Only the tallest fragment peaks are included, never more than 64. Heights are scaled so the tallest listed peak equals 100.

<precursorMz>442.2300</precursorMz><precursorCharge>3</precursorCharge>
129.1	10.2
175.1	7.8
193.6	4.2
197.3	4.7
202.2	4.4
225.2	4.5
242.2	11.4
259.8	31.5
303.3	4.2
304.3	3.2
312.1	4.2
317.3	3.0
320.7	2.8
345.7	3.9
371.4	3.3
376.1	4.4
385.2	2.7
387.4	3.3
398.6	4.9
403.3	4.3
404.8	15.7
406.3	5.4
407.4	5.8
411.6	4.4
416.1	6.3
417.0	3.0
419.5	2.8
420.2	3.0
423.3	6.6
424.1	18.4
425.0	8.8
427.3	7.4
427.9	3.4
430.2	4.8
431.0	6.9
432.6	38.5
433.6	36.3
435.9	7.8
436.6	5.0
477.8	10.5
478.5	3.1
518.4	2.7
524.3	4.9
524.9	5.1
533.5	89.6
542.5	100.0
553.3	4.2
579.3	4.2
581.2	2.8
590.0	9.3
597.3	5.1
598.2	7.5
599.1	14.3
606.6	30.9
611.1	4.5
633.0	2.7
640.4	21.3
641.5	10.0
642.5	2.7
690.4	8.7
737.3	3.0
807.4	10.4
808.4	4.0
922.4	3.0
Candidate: LKETYGDDKQK (prob. 99%)
Mods: none
Theoretical neutral mass: 1323.6670 Da
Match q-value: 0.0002
Fragment ions:
  129.1 y1-18
  242.2 b2
  259.8 y4(2+)
  317.3 y5(2+)
  345.7 y6(2+)
  371.4 b3
  403.3 y3
  427.3 y7(2+)
  477.8 y8(2+)
  518.4 y4
  533.5 y9-18(2+)
  542.5 y9(2+)
  590.0 b10(2+)
  606.6 y10(2+)
  690.4 y6
  807.4 b7
  808.4 b7+i
  922.4 b8

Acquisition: Species listed for the study: Bathymodiolus thermophilus and Bathymodiolus azoricus. Conditions of this sample: material: gill tissue. Enzyme: trypsin. Fragment masses are of low resolution, good to about 0.5 m/z.